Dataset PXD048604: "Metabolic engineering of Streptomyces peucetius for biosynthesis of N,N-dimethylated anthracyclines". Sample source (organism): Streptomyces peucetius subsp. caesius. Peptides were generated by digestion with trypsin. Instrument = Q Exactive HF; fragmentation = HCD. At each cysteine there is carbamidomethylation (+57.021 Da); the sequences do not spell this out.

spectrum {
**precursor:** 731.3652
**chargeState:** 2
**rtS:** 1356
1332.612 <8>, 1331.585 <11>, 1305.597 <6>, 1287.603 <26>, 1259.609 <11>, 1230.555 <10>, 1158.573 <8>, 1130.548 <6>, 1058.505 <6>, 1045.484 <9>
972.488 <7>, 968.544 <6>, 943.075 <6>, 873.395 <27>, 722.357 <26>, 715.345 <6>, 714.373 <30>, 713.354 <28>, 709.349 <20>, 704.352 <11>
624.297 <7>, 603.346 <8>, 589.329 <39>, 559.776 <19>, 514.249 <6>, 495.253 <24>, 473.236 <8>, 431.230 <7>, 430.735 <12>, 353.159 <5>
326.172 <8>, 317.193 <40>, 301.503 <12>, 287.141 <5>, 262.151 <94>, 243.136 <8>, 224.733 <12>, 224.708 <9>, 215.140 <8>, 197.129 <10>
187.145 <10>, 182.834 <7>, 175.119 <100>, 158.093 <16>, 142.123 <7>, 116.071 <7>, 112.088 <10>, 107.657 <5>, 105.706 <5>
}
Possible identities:
1) ITEEERDATLER (confident, 99%)
Elemental formula: C59H100N18O25; Calculated monoisotopic mass: 1460.7107 Da; Bond coverage: 9 of 11; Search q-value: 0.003; Neutral mass: 1460.716 Da
Fragment ions:
- 112.088: immonium R-NH3
- 158.093: y1-NH3
- 175.119: y1
- 187.145: a2
- 197.129: b2-H2O
- 215.140: b2
- 243.136: int(LE)
- 326.172: b3-H2O
- 430.735: y7++
- 495.253: y8++
- 559.776: y9++
- 589.329: y5
- 624.297: y10++
- 704.352: y6
- 722.357: p-H2O++
- 873.395: b7
- 972.488: y8-NH3
- 1045.484: b9
- 1158.573: b10
- 1230.555: y10-NH3
- 1259.609: a11
- 1287.603: b11
- 1331.585: y11-NH3